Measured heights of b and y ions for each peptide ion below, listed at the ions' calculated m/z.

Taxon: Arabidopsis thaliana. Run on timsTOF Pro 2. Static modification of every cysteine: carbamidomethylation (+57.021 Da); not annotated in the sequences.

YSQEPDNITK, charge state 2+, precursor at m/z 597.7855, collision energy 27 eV
(251.103, 72) "b2"
(379.161, 70) "b3"
(508.204, 59) "b4"
(590.314, 62) "y5"
(687.367, 100) "y6"
(816.410, 54) "y7"
(944.468, 68) "y8"
(1031.500, 10) "y9"

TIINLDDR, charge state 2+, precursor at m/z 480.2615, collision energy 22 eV
(405.173, 46) "y3"
(442.266, 50) "b4"
(518.257, 58) "y4"
(632.300, 53) "y5"
(745.384, 100) "y6"

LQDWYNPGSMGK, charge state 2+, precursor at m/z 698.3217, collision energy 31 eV
(357.177, 92) "b3"
(422.207, 84) "y4"
(479.228, 83) "y5"
(543.256, 54) "b4"
(576.281, 100) "y6"
(690.324, 79) "y7"
(853.387, 69) "y8"
(1039.467, 11) "y9"
(1154.494, 65) "y10"
(1192.509, 65) "b10"
(1282.552, 16) "y11"

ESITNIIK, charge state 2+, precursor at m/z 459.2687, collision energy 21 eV
(260.197, 100) "y2"
(373.281, 95) "y3"
(487.324, 49) "y4"
(545.257, 39) "b5"
(588.372, 53) "y5"
(701.456, 67) "y6"
(788.488, 70) "y7"

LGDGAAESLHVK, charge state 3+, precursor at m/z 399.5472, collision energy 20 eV
(246.181, 80) "y2"
(343.161, 60) "b4"
(383.240, 100) "y3"
(456.251, 61) "y9(2+)"
(485.235, 62) "b6"
(496.324, 77) "y4"
(583.356, 55) "y5"
(712.399, 34) "y6"
(783.436, 66) "y7"
(854.473, 32) "y8"